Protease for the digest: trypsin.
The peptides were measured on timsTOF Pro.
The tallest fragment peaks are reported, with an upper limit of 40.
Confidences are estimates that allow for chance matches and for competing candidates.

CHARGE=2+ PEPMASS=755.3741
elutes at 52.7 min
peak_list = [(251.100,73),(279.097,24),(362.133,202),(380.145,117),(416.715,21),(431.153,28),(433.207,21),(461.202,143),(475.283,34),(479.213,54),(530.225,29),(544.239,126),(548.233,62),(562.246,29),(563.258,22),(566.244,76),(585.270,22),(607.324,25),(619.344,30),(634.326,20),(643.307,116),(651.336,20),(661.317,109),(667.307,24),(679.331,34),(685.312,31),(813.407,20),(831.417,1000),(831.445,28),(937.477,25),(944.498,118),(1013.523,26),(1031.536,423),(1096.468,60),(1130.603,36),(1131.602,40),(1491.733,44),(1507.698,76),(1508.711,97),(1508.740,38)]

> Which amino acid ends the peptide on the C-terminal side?
K, that is, lysine.

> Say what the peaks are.
| m/z | ion |
|---|---|
| 475.283 | y4+ |
| 619.344 | y6+ |
| 831.417 | y8+ |
| 944.498 | y9+ |
| 1031.536 | y10+ |
| 1130.603 | y11+ |
| 279.097 | b2+ |
| 380.145 | b3+ |
| 479.213 | b4+ |
| 566.244 | b5+ |
| 679.331 | b6+ |
| 813.407 | y8-H2O+ |
| 1013.523 | y10-H2O+ |
| 607.324 | y12-H2O++ |
| 362.133 | b3-H2O+ |
| 461.202 | b4-H2O+ |
| 548.233 | b5-H2O+ |
| 661.317 | b6-H2O+ |
| 251.100 | a2+ |
| 651.336 | a6+ |
| 1131.602 | y11+ iso1 |

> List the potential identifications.
DYTVSLPDGSVQTK (prob. 99%)